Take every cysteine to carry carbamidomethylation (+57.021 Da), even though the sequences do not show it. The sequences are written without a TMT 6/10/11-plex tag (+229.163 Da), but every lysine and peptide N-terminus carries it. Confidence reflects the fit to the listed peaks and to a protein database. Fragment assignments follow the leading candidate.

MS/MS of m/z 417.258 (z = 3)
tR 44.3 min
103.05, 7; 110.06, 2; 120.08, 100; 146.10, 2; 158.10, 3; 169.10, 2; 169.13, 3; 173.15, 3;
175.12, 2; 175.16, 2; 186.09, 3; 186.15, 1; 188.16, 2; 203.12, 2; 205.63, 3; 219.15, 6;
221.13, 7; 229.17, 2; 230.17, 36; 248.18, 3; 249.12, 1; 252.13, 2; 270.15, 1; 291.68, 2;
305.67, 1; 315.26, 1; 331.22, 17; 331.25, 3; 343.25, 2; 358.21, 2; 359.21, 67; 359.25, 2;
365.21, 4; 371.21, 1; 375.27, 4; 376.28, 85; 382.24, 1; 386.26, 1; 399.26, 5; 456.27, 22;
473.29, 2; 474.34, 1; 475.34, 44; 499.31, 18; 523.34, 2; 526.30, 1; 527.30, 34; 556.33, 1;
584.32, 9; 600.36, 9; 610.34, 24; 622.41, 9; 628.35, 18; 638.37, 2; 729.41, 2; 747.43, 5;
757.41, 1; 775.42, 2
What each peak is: 120.08: immonium F; 169.10: int. PA; 221.13: int. TF-CO; 230.17: tag ion; 249.12: int. TF; 252.13: int. PAT-H2O; 270.15: int. PAT; 331.22: a1; 359.21: b1; 359.25: y1-NH3; 376.28: y1; 456.27: b2; 475.34: y2; 499.31: a3; 527.30: b3; 600.36: a4; 610.34: b4-H2O; 622.41: y3; 628.35: b4; 747.43: a5; 757.41: b5-H2O; 775.42: b5
Peptide: EPATFVK
P(correct): 99%
Modified residues: only the fixed ones; Theoretical neutral mass: 1248.7484 Da; Explained intensity: 84%; Backbone bonds with an ion: 6 of 6; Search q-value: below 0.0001; From protein: Titin (Ttn, A2ASS6); Species: Mus musculus; Stretches of unproven order: none

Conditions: Sample origin: Mus musculus. Conditions of this sample: material: skeletal muscle. The digesting enzyme was trypsin. Recorded on Q Exactive HF.